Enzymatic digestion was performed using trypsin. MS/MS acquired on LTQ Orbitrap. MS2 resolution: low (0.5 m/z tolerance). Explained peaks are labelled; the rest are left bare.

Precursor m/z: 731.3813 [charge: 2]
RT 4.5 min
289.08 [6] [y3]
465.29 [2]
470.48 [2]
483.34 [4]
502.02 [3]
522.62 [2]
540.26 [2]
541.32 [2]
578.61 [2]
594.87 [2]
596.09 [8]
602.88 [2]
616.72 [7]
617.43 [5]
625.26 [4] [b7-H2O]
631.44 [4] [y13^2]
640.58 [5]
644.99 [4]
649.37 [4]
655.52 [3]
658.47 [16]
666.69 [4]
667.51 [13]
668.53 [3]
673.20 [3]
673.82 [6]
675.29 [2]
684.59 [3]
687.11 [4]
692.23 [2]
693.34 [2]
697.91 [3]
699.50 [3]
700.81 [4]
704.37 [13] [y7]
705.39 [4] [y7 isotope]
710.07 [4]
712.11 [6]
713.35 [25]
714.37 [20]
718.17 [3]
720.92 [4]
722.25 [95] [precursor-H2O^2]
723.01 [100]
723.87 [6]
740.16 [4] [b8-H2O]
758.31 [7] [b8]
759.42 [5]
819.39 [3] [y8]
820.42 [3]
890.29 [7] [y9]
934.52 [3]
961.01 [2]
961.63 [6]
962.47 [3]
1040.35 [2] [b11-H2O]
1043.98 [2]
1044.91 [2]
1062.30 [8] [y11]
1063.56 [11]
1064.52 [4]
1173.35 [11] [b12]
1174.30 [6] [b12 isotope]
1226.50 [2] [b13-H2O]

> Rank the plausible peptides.
EAAKTAADKTADAAK
Certainty: high, 99%

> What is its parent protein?
Uncharacterized protein (C0Q88_23535, A0A2N4TKU5, Ralstonia pickettii), residues 85 to 99 (not unique: other genes encoding it, 2).

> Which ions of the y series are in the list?
y3, y7, y8, y9, y11 and y13.